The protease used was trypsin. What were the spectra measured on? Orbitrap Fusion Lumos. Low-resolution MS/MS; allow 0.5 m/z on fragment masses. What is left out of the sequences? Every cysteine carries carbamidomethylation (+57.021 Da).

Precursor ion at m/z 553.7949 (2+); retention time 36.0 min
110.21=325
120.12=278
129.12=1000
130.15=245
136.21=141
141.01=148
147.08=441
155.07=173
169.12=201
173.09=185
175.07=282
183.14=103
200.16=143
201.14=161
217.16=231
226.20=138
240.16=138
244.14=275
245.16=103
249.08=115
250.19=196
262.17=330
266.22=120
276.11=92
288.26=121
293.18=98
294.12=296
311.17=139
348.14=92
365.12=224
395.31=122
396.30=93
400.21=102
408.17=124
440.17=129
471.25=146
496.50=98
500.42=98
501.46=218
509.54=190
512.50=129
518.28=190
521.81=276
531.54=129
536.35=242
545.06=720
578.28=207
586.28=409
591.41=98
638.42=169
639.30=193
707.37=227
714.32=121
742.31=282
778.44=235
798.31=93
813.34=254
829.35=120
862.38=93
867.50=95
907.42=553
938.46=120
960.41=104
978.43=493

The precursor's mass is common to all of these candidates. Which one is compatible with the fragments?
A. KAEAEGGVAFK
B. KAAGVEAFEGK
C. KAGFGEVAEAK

A - KAEAEGGVAFK.

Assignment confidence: very strong
Annotated peaks:
  129.12 y1-H2O
  545.06 parent-H2O++
  907.42 y9
  978.43 y10
  147.08 y1
  586.28 b6
  294.12 y2
  742.31 b8
  120.12 Imm-F
  813.34 b9
  778.44 y8
  707.37 y7
  365.12 y3
  578.28 y6
  200.16 b2
  311.17 b3-H2O
  960.41 b10
  183.14 b2-NH3
  400.21 b4
  276.11 y2-H2O
  348.14 y3-NH3